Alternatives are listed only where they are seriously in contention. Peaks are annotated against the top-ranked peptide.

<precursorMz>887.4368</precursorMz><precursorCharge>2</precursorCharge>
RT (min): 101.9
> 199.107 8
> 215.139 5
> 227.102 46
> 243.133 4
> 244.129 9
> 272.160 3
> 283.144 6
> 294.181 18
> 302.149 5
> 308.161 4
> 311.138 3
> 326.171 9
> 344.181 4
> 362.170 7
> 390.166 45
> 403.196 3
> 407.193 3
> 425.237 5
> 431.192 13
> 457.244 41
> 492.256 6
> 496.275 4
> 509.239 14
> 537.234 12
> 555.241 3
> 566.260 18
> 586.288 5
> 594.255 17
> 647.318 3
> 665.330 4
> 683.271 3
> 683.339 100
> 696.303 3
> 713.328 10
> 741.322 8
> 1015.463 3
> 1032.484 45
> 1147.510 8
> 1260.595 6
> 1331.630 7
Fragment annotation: a2 = 215.139; b2 = 243.133; int. TVA = 272.160; b3-H2O = 326.171; b3 = 344.181; b4-H2O = 425.237; y4 = 492.256; b5-H2O = 496.275; y9-NH3 = 1015.463; y9 = 1032.484; y10 = 1147.510; y11 = 1260.595; y12 = 1331.630
Best match: EITVALDPTNNNPGYR
Confidence in the match: 90%
Mods: none | Bonds covered: 7 of 15 | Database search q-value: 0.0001 | Protein's organism: Chlorobaculum tepidum | Measured neutral mass: 1772.859 Da

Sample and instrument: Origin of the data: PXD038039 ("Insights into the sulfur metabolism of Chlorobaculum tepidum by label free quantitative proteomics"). Sample: Chlorobaculum tepidum TLS. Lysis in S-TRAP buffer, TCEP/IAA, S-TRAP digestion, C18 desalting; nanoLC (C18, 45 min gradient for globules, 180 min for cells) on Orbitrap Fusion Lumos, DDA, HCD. Sample details: material: whole cell lysate; time: 20 hours post incubation. The enzyme used for digestion was trypsin. Ions fragmented via HCD.